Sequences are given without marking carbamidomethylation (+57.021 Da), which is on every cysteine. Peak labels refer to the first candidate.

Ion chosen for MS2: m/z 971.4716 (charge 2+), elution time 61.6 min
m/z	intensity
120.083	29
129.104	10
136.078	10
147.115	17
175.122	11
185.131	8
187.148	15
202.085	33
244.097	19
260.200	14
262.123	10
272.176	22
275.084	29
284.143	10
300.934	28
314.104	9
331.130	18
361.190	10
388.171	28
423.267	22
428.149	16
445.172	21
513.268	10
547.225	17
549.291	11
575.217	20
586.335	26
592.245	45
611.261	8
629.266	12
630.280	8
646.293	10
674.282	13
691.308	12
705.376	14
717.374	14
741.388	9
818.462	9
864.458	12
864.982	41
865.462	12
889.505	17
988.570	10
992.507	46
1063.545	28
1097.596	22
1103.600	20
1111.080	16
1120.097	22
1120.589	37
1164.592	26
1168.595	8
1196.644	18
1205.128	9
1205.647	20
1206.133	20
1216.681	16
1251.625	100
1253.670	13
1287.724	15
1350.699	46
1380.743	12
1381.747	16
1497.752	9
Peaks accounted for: 147.115 y1 | 260.200 y2 | 423.267 y3 | 586.335 y4 | 717.374 y5 | 992.507 y8 | 1063.545 y9 | 1164.592 y10 | 1251.625 y11 | 1350.699 y12 | 202.085 b2 | 331.130 b3 | 445.172 b4 | 592.245 b5 | 691.308 b6 | 129.104 y1-18 | 314.104 b3-17 | 428.149 b4-17 | 575.217 b5-17 | 674.282 b6-17 | 244.097 NE internal | 262.123 NF internal | 361.190 NFV internal | 120.083 F immonium | 136.078 Y immonium
Peptide matches: {"SNENFVSTAGAFMYYIK": "99%"}
Mods: none | Molecular formula: C89H128N20O27S | Precursor mass error: +15.9 ppm | Explained intensity: 50% | Backbone bonds with an ion: 13 of 16 | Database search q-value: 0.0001 | Protein: Peptide ABC transporter substrate-binding protein (BTBSAS_40076, A0A1D2L3X5) | Observed mass: 1940.929 Da
Looks chimeric with: TIPSGSLALDVALGVGGYPR (2+, m/z 972.05): 175.122 y1 | 272.176 y2 | 705.376 y7 | 818.462 y8 | 889.505 y9 | 988.570 y10 | 1103.600 y11 | 1216.681 y12 | 1287.724 y13

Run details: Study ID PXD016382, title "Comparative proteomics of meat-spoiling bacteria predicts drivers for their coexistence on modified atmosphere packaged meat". Sample details: material: bacterial cells; medium: meat simulation medium; time: exponential growth phase. The proteins underwent trypsin digestion. Which instrument and fragmentation? Q Exactive HF-X and HCD.